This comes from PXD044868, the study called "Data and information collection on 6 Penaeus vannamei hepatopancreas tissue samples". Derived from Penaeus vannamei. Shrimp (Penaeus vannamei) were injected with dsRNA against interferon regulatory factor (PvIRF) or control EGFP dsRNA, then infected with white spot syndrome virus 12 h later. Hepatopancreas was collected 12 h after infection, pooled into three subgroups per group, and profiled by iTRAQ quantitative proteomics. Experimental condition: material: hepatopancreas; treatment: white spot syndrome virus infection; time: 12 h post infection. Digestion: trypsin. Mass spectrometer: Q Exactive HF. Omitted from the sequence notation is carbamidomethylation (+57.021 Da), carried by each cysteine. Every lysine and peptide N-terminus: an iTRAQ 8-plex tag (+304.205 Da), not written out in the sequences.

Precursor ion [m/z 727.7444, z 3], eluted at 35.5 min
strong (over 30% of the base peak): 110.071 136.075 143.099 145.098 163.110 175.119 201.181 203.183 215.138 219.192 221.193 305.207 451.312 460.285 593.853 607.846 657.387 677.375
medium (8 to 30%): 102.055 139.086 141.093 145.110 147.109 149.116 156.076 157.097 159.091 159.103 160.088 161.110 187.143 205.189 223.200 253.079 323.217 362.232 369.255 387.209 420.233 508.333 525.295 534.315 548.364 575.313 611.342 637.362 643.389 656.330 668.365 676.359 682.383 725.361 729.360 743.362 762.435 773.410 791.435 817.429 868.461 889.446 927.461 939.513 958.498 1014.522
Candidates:
  KSEGGFVWACK: high
Calculated monoisotopic mass: 2180.2180 Da; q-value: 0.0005; From protein: isocitrate dehydrogenase (NADP(+)) (C7M84_010014, A0A3R7M382); Protein's organism: Penaeus vannamei; Precursor neutral mass: 2180.211 Da; Termini: one end was not made by the enzyme; Order not shown by the fragments: S2-G5
Labelled peaks: 451.312: y1, 611.342: y2, 682.383: y3, 868.461: y4, 369.255: b1^2+, 534.315: b5^2+, 607.846: b6^2+, 657.387: b7^2+, 102.055: immonium E, 159.091: immonium W, 305.207: intact tag